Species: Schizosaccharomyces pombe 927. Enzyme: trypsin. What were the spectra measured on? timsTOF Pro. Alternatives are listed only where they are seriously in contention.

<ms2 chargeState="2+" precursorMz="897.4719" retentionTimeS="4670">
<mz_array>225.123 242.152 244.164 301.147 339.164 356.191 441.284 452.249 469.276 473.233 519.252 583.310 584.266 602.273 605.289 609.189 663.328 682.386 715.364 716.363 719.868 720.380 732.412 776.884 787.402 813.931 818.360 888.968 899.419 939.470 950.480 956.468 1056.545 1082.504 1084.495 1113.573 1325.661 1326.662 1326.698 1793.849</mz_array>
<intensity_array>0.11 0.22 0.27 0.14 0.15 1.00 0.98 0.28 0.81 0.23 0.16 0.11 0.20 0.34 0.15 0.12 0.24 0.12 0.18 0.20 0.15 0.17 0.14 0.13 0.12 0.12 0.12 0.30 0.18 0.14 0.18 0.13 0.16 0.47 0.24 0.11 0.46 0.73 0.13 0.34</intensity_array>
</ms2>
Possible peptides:
1) LQNLPDGDLLLENDPK (0.99)
Modifications: none
Theoretical neutral mass: 1792.9207 Da
Error: +4.8 ppm
Explained intensity: 58%
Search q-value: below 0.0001
Protein: Uncharacterized mitochondrial carrier C12D12.05c (SPBC12D12.05c, O94502)
Residues: 110-125
Organism: Schizosaccharomyces pombe
Neutral mass: 1792.929 Da
Fragment matches: 244.164 y2; 473.233 y4; 602.273 y5; 715.364 y6; 1056.545 y9; 1113.573 y10; 1325.661 y12; 663.328 y12²⁺; 719.868 y13²⁺; 776.884 y14²⁺; 242.152 b2; 356.191 b3; 469.276 b4; 584.266 y5-H2O; 225.123 b2-NH3; 339.164 b3-NH3; 452.249 b4-NH3; 888.968 p-NH3²⁺; 1326.662 y12+i